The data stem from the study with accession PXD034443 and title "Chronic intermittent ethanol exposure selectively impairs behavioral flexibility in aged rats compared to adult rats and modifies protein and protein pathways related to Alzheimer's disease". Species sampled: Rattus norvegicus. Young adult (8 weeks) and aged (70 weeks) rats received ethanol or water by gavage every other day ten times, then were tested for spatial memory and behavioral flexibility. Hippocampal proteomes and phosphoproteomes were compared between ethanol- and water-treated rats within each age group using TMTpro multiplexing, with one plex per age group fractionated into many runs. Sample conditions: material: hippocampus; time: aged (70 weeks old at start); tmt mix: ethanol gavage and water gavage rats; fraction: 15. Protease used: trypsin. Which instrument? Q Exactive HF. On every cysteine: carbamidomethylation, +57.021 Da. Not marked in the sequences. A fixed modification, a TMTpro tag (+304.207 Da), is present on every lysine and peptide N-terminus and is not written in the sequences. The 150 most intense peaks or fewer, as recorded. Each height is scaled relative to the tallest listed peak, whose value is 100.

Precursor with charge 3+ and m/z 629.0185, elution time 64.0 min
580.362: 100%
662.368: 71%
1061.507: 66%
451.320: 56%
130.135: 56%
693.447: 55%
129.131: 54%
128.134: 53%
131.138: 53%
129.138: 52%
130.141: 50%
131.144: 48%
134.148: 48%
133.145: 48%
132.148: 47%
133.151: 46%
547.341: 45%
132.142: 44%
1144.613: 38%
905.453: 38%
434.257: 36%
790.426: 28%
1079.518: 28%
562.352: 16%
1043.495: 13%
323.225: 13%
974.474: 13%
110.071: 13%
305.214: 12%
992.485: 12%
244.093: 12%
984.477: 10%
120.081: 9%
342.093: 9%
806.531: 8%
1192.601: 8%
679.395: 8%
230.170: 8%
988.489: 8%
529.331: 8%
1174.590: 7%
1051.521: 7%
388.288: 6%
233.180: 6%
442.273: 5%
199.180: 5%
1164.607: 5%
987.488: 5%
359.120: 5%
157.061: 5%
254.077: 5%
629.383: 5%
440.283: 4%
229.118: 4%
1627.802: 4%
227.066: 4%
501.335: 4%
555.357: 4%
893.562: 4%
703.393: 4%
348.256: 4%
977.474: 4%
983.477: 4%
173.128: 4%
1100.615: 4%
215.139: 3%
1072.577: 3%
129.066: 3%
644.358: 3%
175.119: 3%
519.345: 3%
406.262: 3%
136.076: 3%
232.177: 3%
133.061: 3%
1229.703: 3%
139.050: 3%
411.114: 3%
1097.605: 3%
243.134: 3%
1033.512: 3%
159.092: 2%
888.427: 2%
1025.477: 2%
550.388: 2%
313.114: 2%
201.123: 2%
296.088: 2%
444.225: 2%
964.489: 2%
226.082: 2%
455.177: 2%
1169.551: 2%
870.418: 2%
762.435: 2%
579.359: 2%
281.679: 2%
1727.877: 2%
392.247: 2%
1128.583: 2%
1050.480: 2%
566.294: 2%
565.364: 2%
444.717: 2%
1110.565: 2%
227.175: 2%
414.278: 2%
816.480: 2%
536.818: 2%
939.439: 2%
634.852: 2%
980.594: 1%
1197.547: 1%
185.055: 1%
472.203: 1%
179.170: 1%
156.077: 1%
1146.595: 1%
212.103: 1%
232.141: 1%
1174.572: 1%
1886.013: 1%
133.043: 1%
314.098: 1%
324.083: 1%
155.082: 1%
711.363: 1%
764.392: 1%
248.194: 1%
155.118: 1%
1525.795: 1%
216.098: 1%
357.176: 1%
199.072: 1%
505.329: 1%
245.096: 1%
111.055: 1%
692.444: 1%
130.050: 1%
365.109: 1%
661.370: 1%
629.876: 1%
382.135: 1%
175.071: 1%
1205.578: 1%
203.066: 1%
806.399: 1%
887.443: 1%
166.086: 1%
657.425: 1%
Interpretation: ELDQDSSLIEK, probability 0.99
Error: -0.0 ppm; Matched intensity: 81%; Bonds covered: 10 of 10; Neutral mass: 1884.034 Da; Residues whose order the peaks leave open: none
Assignments: 451.32 is y1, 580.36 is y2, 693.45 is y3, 806.53 is y4, 893.56 is y5, 980.59 is y6, 434.26 is b1, 547.34 is b2, 662.37 is b3, 790.43 is b4, 905.45 is b5, 992.49 is b6, 1079.52 is b7, 1192.60 is b8, 562.35 is y2-H2O, 281.68 is y2-H2O²⁺, 529.33 is b2-H2O, 644.36 is b3-H2O, 887.44 is b5-H2O, 888.43 is b5-NH3, 974.47 is b6-H2O, 1061.51 is b7-H2O, 1174.59 is b8-H2O, 406.26 is a1, 519.35 is a2, 762.44 is a4, 964.49 is a6, 1051.52 is a7, 1164.61 is a8, 157.06 is int. SS-H2O, 173.13 is int. SL-CO, 175.07 is int. SS, 185.06 is int. DS-H2O, 199.18 is int. LI-CO, 201.12 is int. SL, 203.07 is int. DS, 215.14 is int. IE-CO, 216.10 is int. DQ-CO, 227.18 is int. LI, 229.12 is int. LD, 243.13 is int. IE, 244.09 is int. DQ, 357.18 is int. LDQ, 359.12 is int. DQD, 472.20 is int. LDQD, 305.21 is intact tag, 128.13 is reporter, 129.13 is reporter, 129.14 is reporter, 130.14 is reporter, 130.14 is reporter, 131.14 is reporter, 131.14 is reporter, 132.14 is reporter, 132.15 is reporter, 133.15 is reporter, 133.15 is reporter, 134.15 is reporter, 245.10 is int. DQ+i